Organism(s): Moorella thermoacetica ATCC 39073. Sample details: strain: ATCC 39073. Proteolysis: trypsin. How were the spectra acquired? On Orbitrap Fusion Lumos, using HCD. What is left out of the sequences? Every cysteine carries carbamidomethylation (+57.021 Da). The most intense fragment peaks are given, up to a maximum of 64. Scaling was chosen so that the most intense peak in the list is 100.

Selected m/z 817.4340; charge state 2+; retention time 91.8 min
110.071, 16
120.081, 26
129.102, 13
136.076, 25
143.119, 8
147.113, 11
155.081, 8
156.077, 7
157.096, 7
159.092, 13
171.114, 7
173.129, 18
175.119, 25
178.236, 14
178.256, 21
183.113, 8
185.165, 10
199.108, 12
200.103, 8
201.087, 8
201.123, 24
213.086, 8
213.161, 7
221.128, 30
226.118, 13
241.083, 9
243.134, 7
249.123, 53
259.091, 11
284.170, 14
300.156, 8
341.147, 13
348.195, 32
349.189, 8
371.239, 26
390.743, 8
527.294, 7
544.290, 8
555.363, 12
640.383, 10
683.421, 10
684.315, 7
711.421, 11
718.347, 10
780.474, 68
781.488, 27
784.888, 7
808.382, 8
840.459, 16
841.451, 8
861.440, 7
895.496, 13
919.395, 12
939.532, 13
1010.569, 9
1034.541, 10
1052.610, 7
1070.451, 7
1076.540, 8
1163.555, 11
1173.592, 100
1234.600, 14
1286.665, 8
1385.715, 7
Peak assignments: 175.119 = y1 +R | 1076.540 = y9 | 1173.592 = y10 +P | 1286.665 = y11 +I | 249.123 = b2 +TF | 348.195 = b3 +V | 221.128 = a2 | 684.315 = internal PTNEEL | 120.081 = imm. F
Best match: TFVIPTNEELMIAR
Match confidence: fairly high
Modified residues: none; Monoisotopic mass: 1632.8545 Da; Mass error: -0.7 ppm; Share of listed intensity explained: 30%; Bonds covered: 5 of 13